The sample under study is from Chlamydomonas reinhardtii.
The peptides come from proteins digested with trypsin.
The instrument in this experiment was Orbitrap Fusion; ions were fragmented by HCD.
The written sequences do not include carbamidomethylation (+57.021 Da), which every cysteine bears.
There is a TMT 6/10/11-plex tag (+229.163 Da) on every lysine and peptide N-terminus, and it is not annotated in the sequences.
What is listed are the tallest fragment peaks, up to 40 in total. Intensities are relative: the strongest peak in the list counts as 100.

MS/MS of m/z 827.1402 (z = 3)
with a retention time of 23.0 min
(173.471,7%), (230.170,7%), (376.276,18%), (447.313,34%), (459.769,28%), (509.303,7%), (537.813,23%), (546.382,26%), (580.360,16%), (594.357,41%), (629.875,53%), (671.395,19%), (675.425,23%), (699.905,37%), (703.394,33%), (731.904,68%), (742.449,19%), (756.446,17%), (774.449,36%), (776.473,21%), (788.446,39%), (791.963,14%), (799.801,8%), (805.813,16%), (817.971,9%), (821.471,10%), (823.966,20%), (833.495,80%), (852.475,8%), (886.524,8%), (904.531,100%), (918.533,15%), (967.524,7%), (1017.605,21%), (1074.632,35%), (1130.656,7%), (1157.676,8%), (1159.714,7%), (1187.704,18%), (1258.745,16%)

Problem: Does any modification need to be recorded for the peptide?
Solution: Yes, the peptide bears oxidation on M9.

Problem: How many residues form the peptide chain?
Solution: Length: 18 residues.

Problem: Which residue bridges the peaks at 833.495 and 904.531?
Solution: The spacing of 71.036 matches alanine (A), whose residue mass is 71.037.

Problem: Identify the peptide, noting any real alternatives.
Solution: KESDVGLAM[+15.9949]GIAGTEVAK, probability 99%

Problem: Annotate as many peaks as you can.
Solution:
904.531 y(7)
833.495 y(6)
731.904 b(10)^2
629.875 b(8)^2
594.357 b(7)^2
788.446 b(11)^2
447.313 y(2)
703.394 b(9)^2
459.769 b(4)^2
546.382 y(3)
675.425 y(4)
537.813 b(6)^2
776.473 y(5)
1017.605 b(5)
823.966 b(12)^2
1187.704 b(7)
376.276 y(1)
805.813 parent-CH4SO^3
1258.745 b(8)
918.533 b(4)
821.471 parent-NH3^3
886.524 y(7)-H2O
852.475 b(13)^2
1157.676 y(10)-CH4SO
230.170 tag ion
967.524 b(15)^2
1159.714 a(7)
509.303 b(5)^2

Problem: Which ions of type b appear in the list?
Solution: b4, b5, b6, b7, b8, b9, b10, b11, b12, b13 and b15.

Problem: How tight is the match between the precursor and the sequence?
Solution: A theoretical m/z of 827.1397 puts the error at +0.6 ppm.